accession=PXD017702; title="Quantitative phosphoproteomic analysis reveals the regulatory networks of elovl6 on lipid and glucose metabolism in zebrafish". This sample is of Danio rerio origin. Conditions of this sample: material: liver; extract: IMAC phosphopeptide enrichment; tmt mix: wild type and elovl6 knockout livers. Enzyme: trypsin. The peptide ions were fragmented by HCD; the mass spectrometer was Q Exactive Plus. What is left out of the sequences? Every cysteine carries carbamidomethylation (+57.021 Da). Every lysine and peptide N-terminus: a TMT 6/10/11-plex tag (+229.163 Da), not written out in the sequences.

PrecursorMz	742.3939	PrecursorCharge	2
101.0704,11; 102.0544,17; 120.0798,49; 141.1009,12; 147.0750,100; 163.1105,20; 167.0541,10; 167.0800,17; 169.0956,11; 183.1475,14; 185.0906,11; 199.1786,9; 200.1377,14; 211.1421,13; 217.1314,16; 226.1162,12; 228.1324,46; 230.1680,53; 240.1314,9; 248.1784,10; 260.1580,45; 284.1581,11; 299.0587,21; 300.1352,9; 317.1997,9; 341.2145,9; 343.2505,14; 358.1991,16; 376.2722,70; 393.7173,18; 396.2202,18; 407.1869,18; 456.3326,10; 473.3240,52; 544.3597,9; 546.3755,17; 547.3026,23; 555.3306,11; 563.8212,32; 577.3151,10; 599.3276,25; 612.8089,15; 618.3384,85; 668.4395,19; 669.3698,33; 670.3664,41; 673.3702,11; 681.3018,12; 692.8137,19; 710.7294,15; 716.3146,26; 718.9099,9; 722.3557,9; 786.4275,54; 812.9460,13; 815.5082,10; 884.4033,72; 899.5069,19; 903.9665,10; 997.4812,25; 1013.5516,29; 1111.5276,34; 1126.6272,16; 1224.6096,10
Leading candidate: TFS[Phospho]APAINLLQ [very likely, 95%]
PTMs: phosphorylation on S3
Calculated mass: 1482.7686 Da
Intensity explained: 46%
Cleavages seen: 6 of 10
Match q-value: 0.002
Protein: Oxysterol-binding protein-related protein 3a isoform X1 (osbpl3a, A0AC58HY28)
Position in protein: 232-242
Protein's organism: Danio rerio
Precursor neutral mass: 1482.773 Da
Specificity: one end was not made by the enzyme
Residues whose order the peaks leave open: T1-A4, P5-A6
Annotation: 147.08 is y1, 618.34 is b4-H3PO4, 884.40 is b6, 786.43 is b6-H3PO4, 230.17 is whole tag, 120.08 is F immonium, 260.16 is y2, 1111.53 is b8, 1013.55 is b8-H3PO4, 716.31 is b4, 997.48 is b7, 547.30 is b3-H3PO4, 899.51 is b7-H3PO4, 396.22 is int PAIN, 1126.63 is b9-H3PO4, 101.07 is Q immonium, 1224.61 is b9, 341.21 is int INL, 240.13 is int APA